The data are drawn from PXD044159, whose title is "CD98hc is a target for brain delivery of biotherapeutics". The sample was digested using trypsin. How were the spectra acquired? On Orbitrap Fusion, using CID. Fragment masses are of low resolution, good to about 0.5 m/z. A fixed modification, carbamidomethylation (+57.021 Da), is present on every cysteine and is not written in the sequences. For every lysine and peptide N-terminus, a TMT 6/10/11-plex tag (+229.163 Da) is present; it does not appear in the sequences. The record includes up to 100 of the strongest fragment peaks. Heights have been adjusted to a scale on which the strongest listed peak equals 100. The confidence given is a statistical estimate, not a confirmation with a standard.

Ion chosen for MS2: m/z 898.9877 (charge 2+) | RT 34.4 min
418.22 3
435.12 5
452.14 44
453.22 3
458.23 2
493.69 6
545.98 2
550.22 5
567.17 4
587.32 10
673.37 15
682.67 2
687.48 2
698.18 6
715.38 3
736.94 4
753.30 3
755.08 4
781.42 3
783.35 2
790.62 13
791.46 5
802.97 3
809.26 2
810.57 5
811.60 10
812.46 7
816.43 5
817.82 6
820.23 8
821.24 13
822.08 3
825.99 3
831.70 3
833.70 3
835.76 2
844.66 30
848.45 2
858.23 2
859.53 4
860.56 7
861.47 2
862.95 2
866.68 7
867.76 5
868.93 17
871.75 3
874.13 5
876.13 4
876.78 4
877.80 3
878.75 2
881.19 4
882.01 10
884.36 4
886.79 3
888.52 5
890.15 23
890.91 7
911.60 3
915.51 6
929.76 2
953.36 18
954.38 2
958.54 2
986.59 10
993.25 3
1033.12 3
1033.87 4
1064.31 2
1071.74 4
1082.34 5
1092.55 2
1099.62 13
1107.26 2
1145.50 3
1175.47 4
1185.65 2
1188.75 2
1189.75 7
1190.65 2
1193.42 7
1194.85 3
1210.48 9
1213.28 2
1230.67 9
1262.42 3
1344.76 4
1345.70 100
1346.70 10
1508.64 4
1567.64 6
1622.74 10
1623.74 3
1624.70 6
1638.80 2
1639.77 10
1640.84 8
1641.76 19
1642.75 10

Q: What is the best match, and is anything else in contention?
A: KQEAAIMDYNR - very high

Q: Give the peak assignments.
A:
  452.14 y3
  567.17 y4
  698.18 y5
  953.36 y8
  1082.34 y9
  1210.48 y10
  587.32 b1
  715.38 b2
  844.66 b3
  915.51 b4
  986.59 b5
  1099.62 b6
  1230.67 b7
  1345.70 b8
  673.37 b8(2+)
  1622.74 b10
  435.12 y3-NH3
  1193.42 y10-NH3
  687.48 a2
  816.43 a3
  958.54 a5
  890.15 precursor-H2O(2+)
  453.22 y3 iso1
  954.38 y8 iso1
  1346.70 b8 iso1
  1623.74 b10 iso1

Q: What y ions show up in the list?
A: y3, y4, y5, y8, y9 and y10.

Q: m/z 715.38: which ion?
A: m/z 715.38: b2, the first 2 residues (KQ), charge 1+.

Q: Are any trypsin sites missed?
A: The enzyme failed to cut after K1, giving a count of 1.